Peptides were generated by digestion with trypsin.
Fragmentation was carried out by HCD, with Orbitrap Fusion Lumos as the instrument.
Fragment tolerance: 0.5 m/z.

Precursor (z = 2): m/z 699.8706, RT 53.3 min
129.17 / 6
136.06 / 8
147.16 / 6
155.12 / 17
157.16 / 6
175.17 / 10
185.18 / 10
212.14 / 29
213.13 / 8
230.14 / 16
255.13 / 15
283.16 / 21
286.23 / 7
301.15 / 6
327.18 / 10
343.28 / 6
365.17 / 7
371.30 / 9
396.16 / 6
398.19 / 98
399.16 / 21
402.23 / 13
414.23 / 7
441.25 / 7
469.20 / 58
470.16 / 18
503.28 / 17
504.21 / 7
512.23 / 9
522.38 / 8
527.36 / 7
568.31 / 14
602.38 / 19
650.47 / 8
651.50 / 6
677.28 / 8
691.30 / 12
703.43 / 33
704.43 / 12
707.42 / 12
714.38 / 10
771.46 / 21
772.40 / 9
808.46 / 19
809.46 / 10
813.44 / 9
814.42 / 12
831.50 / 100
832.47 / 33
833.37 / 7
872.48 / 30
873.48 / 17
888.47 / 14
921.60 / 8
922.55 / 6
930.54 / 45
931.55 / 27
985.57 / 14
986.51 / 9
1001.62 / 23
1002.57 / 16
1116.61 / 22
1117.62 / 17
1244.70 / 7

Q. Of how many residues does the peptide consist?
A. A total of 15 residues.

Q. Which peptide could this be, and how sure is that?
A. (+26)-AGGADAVQTVTGGLR
Match confidence: 90%

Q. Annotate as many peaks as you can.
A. 155.12 b2 | 157.16 y1-H2O | 175.17 y1 | 212.14 b3 | 255.13 a4 | 283.16 b4 | 327.18 y3-H2O | 343.28 y7-H2O 2+ | 398.19 b5 | 399.16 b5 M+1 | 402.23 y4 | 441.25 a6 | 469.20 b6 | 470.16 b6 M+1 | 503.28 y5 | 504.21 y5 M+1 | 568.31 b7 | 602.38 y6 | 703.43 y7 | 704.43 y7 M+1 | 813.44 y8-H2O | 814.42 y8-NH3 | 831.50 y8 | 832.47 y8 M+1 | 930.54 y9 | 931.55 y9 M+1 | 1001.62 y10 | 1002.57 y10 M+1 | 1116.61 y11 | 1117.62 y11 M+1 | 1244.70 y13

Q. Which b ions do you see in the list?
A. b2, b3, b4, b5, b6 and b7.